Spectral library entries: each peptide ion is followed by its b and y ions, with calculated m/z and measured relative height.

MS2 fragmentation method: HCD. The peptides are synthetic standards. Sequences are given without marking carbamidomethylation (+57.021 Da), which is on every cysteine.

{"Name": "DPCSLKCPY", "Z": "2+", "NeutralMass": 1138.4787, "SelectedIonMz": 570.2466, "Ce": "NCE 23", "mz": [182.081, 213.087, 279.134, 373.118, 431.183, 439.165, 460.150, 464.207, 479.710, 512.733, 567.260, 573.234, 680.344, 701.329, 767.376, 861.359, 927.406], "intensity": [2, 11, 100, 24, 11, 24, 11, 30, 20, 39, 29, 13, 20, 13, 36, 78, 22], "label": ["y(1)", "b(2)", "y(2)", "b(3)", "b(7)^2+", "y(3)", "b(4)", "y(7)^2+", "b(8)^2+", "y(8)^2+", "y(4)", "b(5)", "y(5)", "b(6)", "y(6)", "b(7)", "y(7)"]}

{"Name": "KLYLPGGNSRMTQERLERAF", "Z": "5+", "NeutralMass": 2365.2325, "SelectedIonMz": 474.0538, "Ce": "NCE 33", "mz": [166.086, 237.123, 242.186, 393.224, 396.230, 405.250, 508.596, 518.334, 522.267, 524.780, 546.611, 565.618, 575.304, 584.625, 616.976, 635.351, 640.824], "intensity": [28, 4, 4, 2, 4, 29, 2, 19, 3, 1, 3, 14, 3, 93, 100, 4, 5], "label": ["y(1)", "y(2)", "b(2)", "y(3)", "y(6)^2+", "b(3)", "y(12)^3+", "b(4)", "y(4)", "y(8)^2+", "y(13)^3+", "y(14)^3+", "y(9)^2+", "y(15)^3+", "y(16)^3+", "y(5)", "y(10)^2+"]}

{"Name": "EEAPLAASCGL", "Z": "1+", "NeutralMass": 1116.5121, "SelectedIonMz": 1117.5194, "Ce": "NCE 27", "mz": [259.092, 330.130, 349.154, 427.182, 436.186, 507.223, 540.266, 578.260, 611.304, 682.341, 691.344, 769.373, 788.397, 859.434, 929.403, 986.425], "intensity": [1, 9, 13, 4, 11, 14, 15, 24, 45, 51, 2, 19, 100, 28, 11, 6], "label": ["b(2)", "b(3)", "y(3)", "b(4)", "y(4)", "y(5)", "b(5)", "y(6)", "b(6)", "b(7)", "y(7)", "b(8)", "y(8)", "y(9)", "b(9)", "b(10)"]}

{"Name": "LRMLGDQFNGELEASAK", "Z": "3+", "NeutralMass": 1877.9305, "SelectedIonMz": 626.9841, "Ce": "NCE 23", "mz": [147.113, 218.150, 305.182, 343.686, 376.219, 407.716, 459.730, 481.250, 505.262, 514.317, 538.271, 566.782, 618.346, 631.303, 686.365, 687.845, 747.388, 804.410, 814.424, 883.431, 918.453, 961.492, 1065.521], "intensity": [7, 5, 6, 6, 17, 31, 7, 26, 34, 21, 25, 8, 60, 8, 28, 6, 21, 100, 67, 18, 47, 22, 8], "label": ["y(1)", "y(2)", "y(3)", "b(6)^2+", "y(4)", "b(7)^2+", "y(9)^2+", "b(8)^2+", "y(5)", "b(4)", "b(9)^2+", "b(10)^2+", "y(6)", "b(11)^2+", "b(6)", "b(12)^2+", "y(7)", "y(8)", "b(7)", "y(16)^2+", "y(9)", "b(8)", "y(10)"]}

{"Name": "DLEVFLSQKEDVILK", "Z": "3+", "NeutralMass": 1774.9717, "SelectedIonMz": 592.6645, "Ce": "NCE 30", "mz": [147.113, 229.118, 260.197, 358.161, 373.281, 457.229, 472.349, 530.306, 586.848, 660.382, 709.916, 716.419, 774.438, 844.514, 972.572, 1059.604, 1172.688, 1319.757], "intensity": [22, 49, 20, 20, 2, 5, 5, 19, 20, 53, 59, 7, 100, 9, 5, 17, 4, 2], "label": ["y(1)", "b(2)", "y(2)", "b(3)", "y(3)", "b(4)", "y(4)", "y(9)^2+", "y(10)^2+", "y(11)^2+", "y(12)^2+", "y(6)", "y(13)^2+", "y(7)", "y(8)", "y(9)", "y(10)", "y(11)"]}

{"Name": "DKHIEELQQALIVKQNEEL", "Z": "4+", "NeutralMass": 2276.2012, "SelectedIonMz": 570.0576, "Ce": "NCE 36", "mz": [132.102, 312.161, 331.838, 374.524, 376.682, 381.188, 398.203, 430.230, 433.224, 486.772, 494.272, 497.254, 549.314, 561.283, 596.801, 623.315, 653.344, 709.886, 721.399, 752.357, 759.420, 760.384, 859.452, 865.441, 944.518, 972.536, 993.500, 1009.039, 1192.596], "intensity": [100, 1, 3, 3, 3, 4, 4, 4, 11, 2, 6, 26, 1, 35, 43, 5, 12, 3, 1, 6, 2, 7, 11, 6, 1, 5, 7, 1, 3], "label": ["y(1)", "b(5)^2+", "b(8)^3+", "b(9)^3+", "b(6)^2+", "b(3)", "b(10)^3+", "y(7)^2+", "b(7)^2+", "y(8)^2+", "b(4)", "b(8)^2+", "b(14)^3+", "b(9)^2+", "b(10)^2+", "b(5)", "b(11)^2+", "b(12)^2+", "y(18)^3+", "b(6)", "b(13)^2+", "y(6)", "y(7)", "b(7)", "b(16)^2+", "y(8)", "b(8)", "b(17)^2+", "b(10)"]}